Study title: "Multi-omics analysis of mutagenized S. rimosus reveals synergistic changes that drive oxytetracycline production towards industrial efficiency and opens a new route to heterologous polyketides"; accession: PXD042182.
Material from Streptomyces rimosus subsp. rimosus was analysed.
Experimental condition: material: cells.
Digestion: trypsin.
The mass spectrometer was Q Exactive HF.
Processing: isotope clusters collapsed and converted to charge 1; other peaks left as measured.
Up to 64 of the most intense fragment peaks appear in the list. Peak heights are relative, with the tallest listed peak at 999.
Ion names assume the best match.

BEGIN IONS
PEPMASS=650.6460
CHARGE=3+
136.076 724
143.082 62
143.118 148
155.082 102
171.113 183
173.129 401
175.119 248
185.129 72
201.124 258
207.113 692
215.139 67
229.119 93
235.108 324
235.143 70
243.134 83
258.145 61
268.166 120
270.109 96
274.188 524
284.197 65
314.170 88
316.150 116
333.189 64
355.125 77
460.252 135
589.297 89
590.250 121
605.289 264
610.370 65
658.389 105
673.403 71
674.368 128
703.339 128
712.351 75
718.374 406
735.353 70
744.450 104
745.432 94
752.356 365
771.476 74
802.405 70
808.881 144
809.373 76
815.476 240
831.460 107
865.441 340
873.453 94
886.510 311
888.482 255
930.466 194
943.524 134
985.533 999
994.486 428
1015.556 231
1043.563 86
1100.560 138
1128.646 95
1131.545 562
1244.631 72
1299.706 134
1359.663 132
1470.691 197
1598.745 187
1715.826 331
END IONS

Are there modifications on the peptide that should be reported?
Modifications to report: none.

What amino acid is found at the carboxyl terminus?
R (arginine).

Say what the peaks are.
y1+ +R at 175.119 | y2+ +V at 274.188 | y4+ +GE at 460.252 | y5+ +E at 589.297 | y6+ +Y at 752.356 | y7+ +I at 865.441 | y8+ +E at 994.486 | y9+ +H at 1131.545 | y10+ +L at 1244.631 | y11+ +D at 1359.663 | y13++ +EQ at 808.881 | y14+ +V at 1715.826 | b2+ +AY at 235.108 | y12-NH3+ at 1470.691 | y12-H2O++ at 735.353 | y13-H2O+ at 1598.745 | a2+ at 207.113 | VE-CO internal at 201.124 | EI-CO internal at 215.139 | VE internal at 229.119 | EI internal at 243.134 | immonium Y at 136.076

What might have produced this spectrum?
AYVEQDLHEIYEGEVR, 0.99

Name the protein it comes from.
Methionine synthase (metH, A0ABY3Z9Q1), residues 829 to 844.

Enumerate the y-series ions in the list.
y1, y2, y4, y5, y6, y7, y8, y9, y10, y11, y13 and y14.

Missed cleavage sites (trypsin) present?
No missed sites.